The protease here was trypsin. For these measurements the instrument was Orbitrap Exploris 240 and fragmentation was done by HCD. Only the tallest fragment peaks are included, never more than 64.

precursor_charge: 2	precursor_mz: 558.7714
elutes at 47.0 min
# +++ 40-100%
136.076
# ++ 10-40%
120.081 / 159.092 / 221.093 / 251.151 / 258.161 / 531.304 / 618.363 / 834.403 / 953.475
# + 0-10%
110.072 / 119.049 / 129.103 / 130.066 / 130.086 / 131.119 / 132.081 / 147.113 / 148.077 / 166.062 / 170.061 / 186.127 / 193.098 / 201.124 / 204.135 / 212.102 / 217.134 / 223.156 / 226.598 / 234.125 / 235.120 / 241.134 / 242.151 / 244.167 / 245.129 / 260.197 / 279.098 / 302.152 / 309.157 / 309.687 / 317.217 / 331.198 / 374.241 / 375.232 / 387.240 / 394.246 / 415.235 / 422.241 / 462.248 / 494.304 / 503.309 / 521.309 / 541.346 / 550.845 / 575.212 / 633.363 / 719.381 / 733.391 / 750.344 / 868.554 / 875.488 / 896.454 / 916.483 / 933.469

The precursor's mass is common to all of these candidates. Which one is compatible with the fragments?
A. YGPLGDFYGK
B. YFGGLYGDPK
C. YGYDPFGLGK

YGYDPFGLGK, candidate C.

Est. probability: 99%
Annotated peaks: {"Imm-F": 120.081, "y1-18": 129.103, "y1-17": 130.086, "Imm-Y": 136.076, "y1": 147.113, "a2": 193.098, "y2": 204.135, "int. PF-28": 217.134, "b2": 221.093, "int. PF": 245.129, "int. YD": 279.098, "int. PFG": 302.152, "y6^2+": 309.687, "y3": 317.217, "y4": 374.241, "int. PFGL": 415.235, "y5": 521.309, "y6": 618.363, "y7": 733.391, "y8": 896.454, "y9": 953.475}